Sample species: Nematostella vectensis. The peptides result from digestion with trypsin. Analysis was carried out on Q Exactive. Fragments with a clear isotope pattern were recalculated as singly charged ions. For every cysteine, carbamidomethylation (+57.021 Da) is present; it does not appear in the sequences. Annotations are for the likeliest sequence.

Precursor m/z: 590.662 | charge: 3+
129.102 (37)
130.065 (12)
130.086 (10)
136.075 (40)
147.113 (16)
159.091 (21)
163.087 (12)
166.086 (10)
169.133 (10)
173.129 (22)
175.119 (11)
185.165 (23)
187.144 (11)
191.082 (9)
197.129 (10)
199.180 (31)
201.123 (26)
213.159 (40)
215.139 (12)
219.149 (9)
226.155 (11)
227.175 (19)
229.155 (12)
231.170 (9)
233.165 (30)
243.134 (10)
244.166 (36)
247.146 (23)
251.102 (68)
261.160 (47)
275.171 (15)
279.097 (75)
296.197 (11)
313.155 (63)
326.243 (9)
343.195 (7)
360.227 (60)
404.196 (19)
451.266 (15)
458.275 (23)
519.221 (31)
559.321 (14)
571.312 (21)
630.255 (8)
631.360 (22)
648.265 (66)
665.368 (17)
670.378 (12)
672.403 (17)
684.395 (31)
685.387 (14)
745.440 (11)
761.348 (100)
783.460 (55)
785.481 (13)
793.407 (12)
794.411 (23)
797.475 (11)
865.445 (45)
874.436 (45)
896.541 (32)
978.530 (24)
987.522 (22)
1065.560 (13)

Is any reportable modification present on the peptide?
Modifications to report: none.

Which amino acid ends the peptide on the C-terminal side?
K, lysine.

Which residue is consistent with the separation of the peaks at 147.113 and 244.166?
The peaks are 97.053 apart, matching proline (P) with residue mass 97.053.

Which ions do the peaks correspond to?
{"761.348": "y6", "648.265": "y5", "783.460": "b7", "874.436": "y7", "129.102": "y1-H2O", "244.166": "y2", "896.541": "b8", "684.395": "b6", "519.221": "y4", "201.123": "a2", "987.522": "y8", "571.312": "b5", "404.196": "y3", "147.113": "y1", "226.155": "y2-H2O", "130.086": "y1-NH3", "326.243": "IVL internal", "630.255": "y5-H2O", "343.195": "KDV internal"}

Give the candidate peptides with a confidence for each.
IDKDVIVLLLEDCPK
How sure: near certain, 99%

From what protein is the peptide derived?
Uncharacterized protein (NEMVEDRAFT_v1g218266, A7SVU4), residues 604 to 618.